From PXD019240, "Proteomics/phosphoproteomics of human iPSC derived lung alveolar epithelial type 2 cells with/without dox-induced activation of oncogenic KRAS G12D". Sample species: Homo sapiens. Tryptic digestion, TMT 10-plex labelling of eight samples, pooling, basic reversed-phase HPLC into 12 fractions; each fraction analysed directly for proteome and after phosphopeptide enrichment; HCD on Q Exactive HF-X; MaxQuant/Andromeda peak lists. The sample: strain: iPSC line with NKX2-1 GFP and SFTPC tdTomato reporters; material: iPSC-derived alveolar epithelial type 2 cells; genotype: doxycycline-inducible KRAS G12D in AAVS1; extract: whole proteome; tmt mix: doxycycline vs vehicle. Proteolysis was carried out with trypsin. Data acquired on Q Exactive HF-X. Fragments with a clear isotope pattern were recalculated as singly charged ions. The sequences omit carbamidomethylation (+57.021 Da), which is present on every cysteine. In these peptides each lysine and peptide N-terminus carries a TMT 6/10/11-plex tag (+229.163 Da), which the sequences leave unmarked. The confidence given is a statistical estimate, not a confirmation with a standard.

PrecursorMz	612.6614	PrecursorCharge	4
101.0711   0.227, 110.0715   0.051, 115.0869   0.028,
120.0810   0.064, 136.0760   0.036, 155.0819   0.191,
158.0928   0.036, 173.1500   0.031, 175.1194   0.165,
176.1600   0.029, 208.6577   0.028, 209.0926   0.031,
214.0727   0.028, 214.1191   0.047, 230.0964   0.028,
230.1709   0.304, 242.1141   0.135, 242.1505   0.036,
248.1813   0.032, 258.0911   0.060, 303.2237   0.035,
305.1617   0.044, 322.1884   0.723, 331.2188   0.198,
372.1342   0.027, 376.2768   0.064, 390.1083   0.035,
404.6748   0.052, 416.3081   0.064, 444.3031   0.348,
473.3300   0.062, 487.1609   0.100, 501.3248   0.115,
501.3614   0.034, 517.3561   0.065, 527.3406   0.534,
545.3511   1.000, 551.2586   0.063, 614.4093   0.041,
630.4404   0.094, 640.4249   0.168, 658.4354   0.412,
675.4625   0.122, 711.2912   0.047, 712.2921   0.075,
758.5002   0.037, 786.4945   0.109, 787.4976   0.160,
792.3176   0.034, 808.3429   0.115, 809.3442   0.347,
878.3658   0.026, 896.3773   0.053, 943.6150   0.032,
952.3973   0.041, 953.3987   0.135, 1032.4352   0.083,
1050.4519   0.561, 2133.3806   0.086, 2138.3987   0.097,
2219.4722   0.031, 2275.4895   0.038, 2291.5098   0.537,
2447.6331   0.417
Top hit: GKLWLFGKKPK
Chance of being right: 0.90
Lower-ranked matches: nothing close
Chemical formula: C105[13C]20H204N21[15N]5O22; Theoretical neutral mass: 2446.6166 Da; Precursor error: -0.1 ppm; Protein: Formin-binding protein 1-like (FNBP1L, Q5T0N5); Protein positions: 320-330
Peak labels:
- imm. F, 120.0810
- whole tag, 230.1709
- y1, 376.2768
- y2, 473.3300
- b4, 943.6150
- parent, 2447.6331